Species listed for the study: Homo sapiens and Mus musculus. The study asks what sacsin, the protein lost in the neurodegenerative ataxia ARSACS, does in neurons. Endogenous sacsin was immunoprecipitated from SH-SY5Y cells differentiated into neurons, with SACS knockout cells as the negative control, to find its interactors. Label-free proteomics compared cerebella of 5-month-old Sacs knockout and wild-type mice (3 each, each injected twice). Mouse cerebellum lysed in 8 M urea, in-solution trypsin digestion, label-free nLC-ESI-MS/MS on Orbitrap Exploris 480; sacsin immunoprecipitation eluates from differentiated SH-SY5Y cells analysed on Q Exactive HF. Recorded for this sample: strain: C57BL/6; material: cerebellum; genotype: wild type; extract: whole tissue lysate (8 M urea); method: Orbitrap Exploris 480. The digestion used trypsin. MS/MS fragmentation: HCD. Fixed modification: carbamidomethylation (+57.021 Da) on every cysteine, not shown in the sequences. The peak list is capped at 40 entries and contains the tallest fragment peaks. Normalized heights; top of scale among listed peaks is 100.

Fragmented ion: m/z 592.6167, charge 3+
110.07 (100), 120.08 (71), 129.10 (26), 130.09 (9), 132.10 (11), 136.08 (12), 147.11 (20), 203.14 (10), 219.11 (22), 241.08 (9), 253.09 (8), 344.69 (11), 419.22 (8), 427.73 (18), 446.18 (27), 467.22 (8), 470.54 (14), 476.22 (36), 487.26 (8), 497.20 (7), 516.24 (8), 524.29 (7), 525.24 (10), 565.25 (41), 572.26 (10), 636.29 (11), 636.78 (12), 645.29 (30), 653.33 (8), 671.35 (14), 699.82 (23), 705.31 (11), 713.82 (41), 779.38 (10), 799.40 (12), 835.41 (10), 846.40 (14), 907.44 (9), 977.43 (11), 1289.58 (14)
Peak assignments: 110.07 = immonium H, 120.08 = immonium F, 132.10 = y1, 203.14 = y2, 219.11 = int(FA), 487.26 = y4, 524.29 = b4-H2O, 572.26 = b9-NH3++, 636.29 = b10-H2O++, 636.78 = b10-NH3++, 645.29 = b10++, 653.33 = b5-H2O, 671.35 = b5, 705.31 = b11-NH3++, 713.82 = b11++, 799.40 = b6, 846.40 = y7, 977.43 = y8, 1289.58 = b10
Match: RKQEEQMETEHFAL
Match probability: 0.99
Runners-up: none in contention
Elemental formula: C75H118N22O26S | Calculated mass: 1774.8308 Da | Intensity explained: 56% | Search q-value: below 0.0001 | Residues the ladder does not order: R1-E5, E8-E10